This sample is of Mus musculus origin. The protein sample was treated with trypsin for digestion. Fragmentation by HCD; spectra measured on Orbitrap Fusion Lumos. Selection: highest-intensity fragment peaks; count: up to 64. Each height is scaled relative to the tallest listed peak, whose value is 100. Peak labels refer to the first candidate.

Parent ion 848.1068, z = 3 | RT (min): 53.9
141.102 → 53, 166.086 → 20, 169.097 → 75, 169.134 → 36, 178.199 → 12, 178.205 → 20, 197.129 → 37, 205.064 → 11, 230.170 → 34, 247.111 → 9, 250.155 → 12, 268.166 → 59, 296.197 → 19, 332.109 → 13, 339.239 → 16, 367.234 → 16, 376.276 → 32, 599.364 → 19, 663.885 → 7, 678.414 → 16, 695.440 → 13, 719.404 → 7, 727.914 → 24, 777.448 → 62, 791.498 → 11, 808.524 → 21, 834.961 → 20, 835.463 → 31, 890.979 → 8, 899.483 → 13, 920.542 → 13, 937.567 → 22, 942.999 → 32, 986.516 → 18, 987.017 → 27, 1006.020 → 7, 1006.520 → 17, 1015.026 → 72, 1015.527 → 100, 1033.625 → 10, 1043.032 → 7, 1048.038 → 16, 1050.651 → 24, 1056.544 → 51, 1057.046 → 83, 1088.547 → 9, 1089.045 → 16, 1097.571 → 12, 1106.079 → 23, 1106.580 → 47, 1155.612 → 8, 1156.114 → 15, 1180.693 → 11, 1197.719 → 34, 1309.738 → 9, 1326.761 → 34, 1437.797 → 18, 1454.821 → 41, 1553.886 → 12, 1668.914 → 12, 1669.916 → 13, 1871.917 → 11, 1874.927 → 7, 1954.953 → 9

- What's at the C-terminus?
  The residue is lysine (K).

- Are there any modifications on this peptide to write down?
  Yes, it is modified: oxidation on M5 and a TMT 6/10/11-plex tag on K20.

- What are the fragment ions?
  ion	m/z
a2	141.102
b2	169.097
int. PV-CO	169.134
int. PV	197.129
int. M(ox)G	205.064
tag ion	230.170
int. VM(ox)	247.111
b3-H2O	250.155
b3	268.166
int. PVV	296.197
int. SED	332.109
a4	339.239
b4	367.234
y1	376.276
y7++	599.364
y8++	663.885
y3-NH3	678.414
y3	695.440
y9-NH3++	719.404
y9++	727.914
y10++	777.448
y4-NH3	791.498
y4	808.524
y11++	834.961
y11++ M+1	835.463
y12++	899.483
y5-NH3	920.542
y5	937.567
y13++	942.999
y14++	986.516
y14++ M+1	987.017
y15-H2O++	1006.020
y15-NH3++	1006.520
y15++	1015.026
y15++ M+1	1015.527
y6-NH3	1033.625
y6	1050.651
y16-CH4SO++	1056.544
y16-CH4SO++ M+1	1057.046
y16++	1088.547
y16++ M+1	1089.045
y7-NH3	1180.693
y7	1197.719
y8-NH3	1309.738
y8	1326.761
y9-NH3	1437.797
y9	1454.821
y10	1553.886
y11	1668.914
y11 M+1	1669.916

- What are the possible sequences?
  APVVM(ox)GSSEDVQEFLEIYRK(tmt)
Est. probability: 99%
Could also be: none in contention

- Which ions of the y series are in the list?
  y1, y3, y4, y5, y6, y7, y8, y9, y10, y11, y12, y13, y14, y15 and y16.

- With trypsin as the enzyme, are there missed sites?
  1, on the C-terminal side of R19.

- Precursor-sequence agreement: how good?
  m/z (calc) = 848.1069; error = -0.1 ppm.